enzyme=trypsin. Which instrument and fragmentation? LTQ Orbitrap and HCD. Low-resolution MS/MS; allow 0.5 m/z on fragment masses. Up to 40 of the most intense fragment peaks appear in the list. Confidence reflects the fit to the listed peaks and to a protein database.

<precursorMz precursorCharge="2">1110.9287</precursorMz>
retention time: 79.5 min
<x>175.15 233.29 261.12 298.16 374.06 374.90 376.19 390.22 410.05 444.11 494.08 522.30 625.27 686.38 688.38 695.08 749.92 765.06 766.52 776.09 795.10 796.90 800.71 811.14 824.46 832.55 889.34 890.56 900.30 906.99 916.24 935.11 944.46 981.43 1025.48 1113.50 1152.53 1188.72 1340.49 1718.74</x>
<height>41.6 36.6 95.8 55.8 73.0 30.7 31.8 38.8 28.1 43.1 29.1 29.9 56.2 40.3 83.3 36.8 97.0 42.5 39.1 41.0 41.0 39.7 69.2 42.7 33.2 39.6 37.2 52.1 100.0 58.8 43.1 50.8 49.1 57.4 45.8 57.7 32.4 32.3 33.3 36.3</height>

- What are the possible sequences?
  M[+15.9949]IEINAEC[+57.0215]MNVC[+57.0215]DMGM[+15.9949]DR
Certainty: 90%
Competing matches: M[+15.9949]IEINAEC[+57.0215]MNVC[+57.0215]DM[+15.9949]GMDR 5%
The doubt is over which residue is modified.

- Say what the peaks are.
  175.15: y1
494.08: y4
625.27: y5
900.30: y7
1113.50: y9
1718.74: y14
916.24: y15^2
261.12: b2
390.22: b3
688.38: b6
233.29: a2

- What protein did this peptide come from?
  Beta-crystallin B1 (crybb1l1, E7F8M1), residues 44 to 61.

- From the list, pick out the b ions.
  b2, b3 and b6.

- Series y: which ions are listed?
  y1, y4, y5, y7, y9, y14 and y15.